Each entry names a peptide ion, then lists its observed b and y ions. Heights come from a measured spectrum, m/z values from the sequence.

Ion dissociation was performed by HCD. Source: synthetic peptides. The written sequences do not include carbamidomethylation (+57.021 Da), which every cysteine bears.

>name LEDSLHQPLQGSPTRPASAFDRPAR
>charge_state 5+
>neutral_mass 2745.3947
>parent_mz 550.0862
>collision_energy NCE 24
|m/z|Intensity|label|
|:-:|:-:|:-:|
|243.134|567|b2|
|250.159|67|y4²⁺|
|358.161|67|b3|
|412.201|167|b7²⁺|
|460.727|33|b8²⁺|
|481.260|67|y13³⁺|
|510.271|33|y14³⁺|
|517.269|33|b9²⁺|
|529.278|400|y15³⁺|
|571.964|800|y16³⁺|
|609.659|67|y17³⁺|
|609.983|100|b17³⁺|
|642.010|1000|y18³⁺|
|684.696|200|y19³⁺|
|695.336|67|b6|
|730.382|67|y20³⁺|
|823.394|67|b7|

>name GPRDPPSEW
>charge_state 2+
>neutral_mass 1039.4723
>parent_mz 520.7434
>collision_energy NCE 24
|m/z|Intensity|label|
|:-:|:-:|:-:|
|155.081|10|b2|
|205.097|440|y1|
|262.135|10|b5²⁺|
|310.661|60|b6²⁺|
|311.183|10|b3|
|334.140|50|y2|
|354.177|20|b7²⁺|
|418.698|150|b8²⁺|
|426.210|220|b4|
|492.233|20|y8²⁺|
|518.225|30|y4|
|523.262|70|b5|
|615.277|150|y5|
|620.315|30|b6|
|707.347|260|b7|
|836.390|1000|b8|

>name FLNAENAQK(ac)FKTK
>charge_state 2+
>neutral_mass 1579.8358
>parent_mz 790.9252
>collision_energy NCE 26
|m/z|Intensity|label|
|:-:|:-:|:-:|
|147.113|50|y1|
|248.160|210|y2|
|261.160|250|b2|
|375.203|250|b3|
|376.255|130|y3|
|446.240|120|b4|
|523.324|130|y4|
|575.282|60|b5|
|603.828|140|y10²⁺|
|660.849|1000|y11²⁺|
|693.429|160|y5|
|717.391|190|y12²⁺|
|821.488|70|y6|
|892.525|160|y7|
|1006.568|370|y8|
|1058.526|40|b9|
|1135.611|340|y9|
|1206.648|290|y10|
|1320.691|430|y11|

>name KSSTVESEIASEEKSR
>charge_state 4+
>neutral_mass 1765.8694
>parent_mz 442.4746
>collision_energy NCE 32
|m/z|Intensity|label|
|:-:|:-:|:-:|
|175.119|180|y1|
|216.134|80|b2|
|260.148|30|y4²⁺|
|262.151|150|y2|
|303.166|50|b3|
|324.669|40|y5²⁺|
|350.180|40|y9³⁺|
|368.185|690|y6²⁺|
|390.246|250|y3|
|403.704|910|y7²⁺|
|404.214|750|b4|
|460.246|620|y8²⁺|
|481.245|20|b9²⁺|
|503.282|470|b5|
|516.764|20|b10²⁺|
|519.289|390|y4|
|524.767|100|y9²⁺|
|568.283|340|y10²⁺|
|624.801|60|b12²⁺|
|632.325|160|b6|
|632.804|90|y11²⁺|
|648.331|290|y5|
|719.357|60|b7|
|735.363|880|y6|
|806.400|1000|y7|
|848.400|70|b8|
|919.484|160|y8|
|1048.527|20|y9|